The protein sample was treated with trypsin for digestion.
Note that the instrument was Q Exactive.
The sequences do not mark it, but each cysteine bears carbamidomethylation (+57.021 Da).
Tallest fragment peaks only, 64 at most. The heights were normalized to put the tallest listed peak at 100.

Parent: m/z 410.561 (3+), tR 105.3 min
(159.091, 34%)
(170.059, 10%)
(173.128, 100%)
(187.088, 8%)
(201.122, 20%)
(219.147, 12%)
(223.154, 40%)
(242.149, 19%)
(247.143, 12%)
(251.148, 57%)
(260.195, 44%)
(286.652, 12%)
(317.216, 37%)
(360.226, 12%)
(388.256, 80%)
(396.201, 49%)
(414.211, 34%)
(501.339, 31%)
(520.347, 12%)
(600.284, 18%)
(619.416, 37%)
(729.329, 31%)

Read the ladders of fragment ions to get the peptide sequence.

In neutral form, the 3+ precursor at m/z 410.561 has a mass of 1228.661 Da.

From a start of water plus a proton (19.018), the y ions read from the C-terminal end:
y2 260.195: +241.177 = perhaps K + L/I (order unknown)
y3 317.216: +57.021 = G
y4 388.256: +71.040 = A
y5 501.339: +113.083 = L/I
Whole peptide (MH+) minus the last y ion: 728.33 = a gap, left open

b ions, from the N-terminus, starting at a proton (1.007):
b2 251.148: +250.141 = perhaps H + L/I (order unknown)
b3 414.211: +163.063 = Y
b4 600.284: +186.073 = W
b5 729.329: +129.045 = E

These steps get as far as [250.141]YWELAG[241.177], leaving the gaps open. I and L are not distinguished.

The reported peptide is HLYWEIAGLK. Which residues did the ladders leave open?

250.141: HL, 250.143 by calculation
241.177: LK, 241.179 by calculation
The whole peptide comes to 1228.660 Da, against 1228.661 measured.

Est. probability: 0.99
Peak annotations:
y(2): 260.195
y(3): 317.216
y(4): 388.256
y(5): 501.339
b(2): 251.148
b(3): 414.211
b(4): 600.284
b(5): 729.329
b(3)-H2O: 396.201
a(2): 223.154
int(IAG): 242.149
Imm-W: 159.091